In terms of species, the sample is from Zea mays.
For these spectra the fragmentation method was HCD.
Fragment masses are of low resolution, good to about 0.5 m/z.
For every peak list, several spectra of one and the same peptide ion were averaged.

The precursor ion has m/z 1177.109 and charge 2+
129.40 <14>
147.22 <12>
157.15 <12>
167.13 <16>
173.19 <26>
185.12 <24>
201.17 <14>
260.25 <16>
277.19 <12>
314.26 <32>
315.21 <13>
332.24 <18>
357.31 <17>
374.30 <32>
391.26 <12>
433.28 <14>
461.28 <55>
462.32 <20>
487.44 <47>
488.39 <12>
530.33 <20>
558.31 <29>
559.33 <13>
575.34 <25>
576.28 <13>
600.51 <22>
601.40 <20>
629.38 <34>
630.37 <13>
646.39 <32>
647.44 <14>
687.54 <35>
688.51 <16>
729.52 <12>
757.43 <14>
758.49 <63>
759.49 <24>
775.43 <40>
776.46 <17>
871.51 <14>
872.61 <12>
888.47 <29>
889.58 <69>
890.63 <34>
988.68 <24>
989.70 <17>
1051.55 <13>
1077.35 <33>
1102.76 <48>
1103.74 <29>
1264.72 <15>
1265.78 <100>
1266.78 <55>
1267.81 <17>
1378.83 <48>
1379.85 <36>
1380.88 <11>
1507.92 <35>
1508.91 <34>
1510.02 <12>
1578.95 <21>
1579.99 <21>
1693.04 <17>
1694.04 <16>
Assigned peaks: y1 147.22; a2 173.19; b2 201.17; y2 260.25; a4 or y3-17 357.31; y3 374.30; y4 487.44; y4 13C 488.39; y5 600.51; y6 687.54; y6 13C 688.51; b7-18 757.43; y7 758.49; y7 13C 759.49; b7 775.43; b7 13C 776.46; y8-18 871.51; y8 889.58; y8 13C 890.63; y9 988.68; y9 13C 989.70; y19(2+) 1077.35; y10 1102.76; y10 13C 1103.74; y11 1265.78; y11 13C 1266.78; y12 1378.83; y12 13C 1379.85; y13 1507.92; y13 13C 1508.91; y14 1578.95; y14 13C 1579.99; y15 1693.04; y15 13C 1694.04
First choice: TVPSFENAEIYNVMASILNLK 99%
Calculated mass: 2352.2035 Da